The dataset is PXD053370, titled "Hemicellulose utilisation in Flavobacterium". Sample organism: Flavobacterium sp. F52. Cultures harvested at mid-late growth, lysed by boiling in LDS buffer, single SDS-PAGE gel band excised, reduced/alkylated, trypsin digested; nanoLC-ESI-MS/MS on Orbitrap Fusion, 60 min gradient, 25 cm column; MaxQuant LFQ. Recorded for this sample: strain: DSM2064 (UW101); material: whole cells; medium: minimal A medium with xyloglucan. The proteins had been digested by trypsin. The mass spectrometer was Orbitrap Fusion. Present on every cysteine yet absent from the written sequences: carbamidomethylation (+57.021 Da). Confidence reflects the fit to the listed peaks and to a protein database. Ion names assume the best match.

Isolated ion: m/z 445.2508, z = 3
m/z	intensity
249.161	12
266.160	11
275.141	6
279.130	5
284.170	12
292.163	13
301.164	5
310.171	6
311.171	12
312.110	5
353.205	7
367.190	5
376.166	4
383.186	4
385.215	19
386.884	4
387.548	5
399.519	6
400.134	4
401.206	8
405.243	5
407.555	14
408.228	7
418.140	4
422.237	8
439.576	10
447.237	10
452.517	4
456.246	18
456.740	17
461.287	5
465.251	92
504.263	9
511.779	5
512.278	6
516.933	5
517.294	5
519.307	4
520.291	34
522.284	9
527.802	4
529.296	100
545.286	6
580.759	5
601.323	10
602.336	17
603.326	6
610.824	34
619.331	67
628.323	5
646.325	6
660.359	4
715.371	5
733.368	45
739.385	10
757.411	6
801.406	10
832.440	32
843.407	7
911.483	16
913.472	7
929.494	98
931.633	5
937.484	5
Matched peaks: 284.170 -> y(2) | 385.215 -> y(3) | 522.284 -> y(4) | 619.331 -> y(5) | 310.171 -> y(5)^2+ | 733.368 -> y(6) | 367.190 -> y(6)^2+ | 832.440 -> y(7) | 929.494 -> y(8) | 465.251 -> y(8)^2+ | 529.296 -> y(9)^2+ | 610.824 -> y(10)^2+ | 407.555 -> y(10)^3+ | 405.243 -> b(3) | 266.160 -> y(2)-H2O | 504.263 -> y(4)-H2O | 601.323 -> y(5)-H2O | 301.164 -> y(5)-H2O^2+ | 715.371 -> y(6)-H2O | 911.483 -> y(8)-H2O | 456.246 -> y(8)-H2O^2+ | 456.740 -> y(8)-NH3^2+ | 520.291 -> y(9)-H2O^2+ | 249.161 -> a(2) | 439.576 -> precursor-NH3^3+ | 292.163 -> YK internal | 311.171 -> PVN internal | 646.325 -> PVNPHT internal
Rank 1: IYKPVNPHTHK [99%]
Modified residues: none | Error: +0.2 ppm | Share of listed intensity explained: 76% | Precursor neutral mass: 1332.731 Da | Stretches of unproven order: H10-K11